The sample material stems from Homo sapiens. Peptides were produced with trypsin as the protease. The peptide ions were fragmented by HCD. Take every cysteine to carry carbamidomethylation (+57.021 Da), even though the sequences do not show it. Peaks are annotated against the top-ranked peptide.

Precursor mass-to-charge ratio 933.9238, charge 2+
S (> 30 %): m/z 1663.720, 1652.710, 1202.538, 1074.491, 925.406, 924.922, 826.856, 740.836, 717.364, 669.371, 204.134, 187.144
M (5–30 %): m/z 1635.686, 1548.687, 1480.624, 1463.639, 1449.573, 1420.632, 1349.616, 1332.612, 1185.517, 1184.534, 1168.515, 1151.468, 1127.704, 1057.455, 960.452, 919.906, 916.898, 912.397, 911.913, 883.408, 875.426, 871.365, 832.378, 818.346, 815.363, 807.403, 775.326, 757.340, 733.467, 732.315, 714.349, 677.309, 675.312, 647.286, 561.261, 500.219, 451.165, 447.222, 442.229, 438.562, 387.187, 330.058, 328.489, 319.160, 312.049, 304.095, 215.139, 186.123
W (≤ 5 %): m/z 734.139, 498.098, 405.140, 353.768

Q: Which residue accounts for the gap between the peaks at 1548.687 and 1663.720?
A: Spacing 115.033 -> aspartate (D), residue mass 115.027.

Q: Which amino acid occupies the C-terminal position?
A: Lysine (K).

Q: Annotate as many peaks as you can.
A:
* 186.123 = y2-H2O
* 187.144 = a2
* 204.134 = y2
* 215.139 = b2
* 304.095 = int(GDM)
* 319.160 = y3
* 387.187 = b4
* 447.222 = y4
* 451.165 = int(GDMF)
* 500.219 = b5-H2O
* 561.261 = y5
* 647.286 = b6-H2O
* 675.312 = y11++
* 717.364 = y6
* 732.315 = y12-NH3++
* 740.836 = y12++
* 815.363 = y7-NH3
* 818.346 = y14-NH3++
* 826.856 = y14++
* 832.378 = y7
* 883.408 = y15++
* 924.922 = precursor-H2O++
* 925.406 = precursor-NH3++
* 960.452 = y8
* 1057.455 = y9-NH3
* 1074.491 = y9
* 1184.534 = y10-H2O
* 1185.517 = y10-NH3
* 1202.538 = y10
* 1349.616 = y11
* 1420.632 = b12
* 1463.639 = y12-NH3
* 1548.687 = b13
* 1635.686 = y14-NH3
* 1652.710 = y14
* 1663.720 = b14

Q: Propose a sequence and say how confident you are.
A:
#1 TIGDMFQNQDRNQDGK 99%

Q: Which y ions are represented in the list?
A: y2, y3, y4, y5, y6, y7, y8, y9, y10, y11, y12, y14 and y15.

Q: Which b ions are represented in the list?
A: b2, b4, b12, b13 and b14.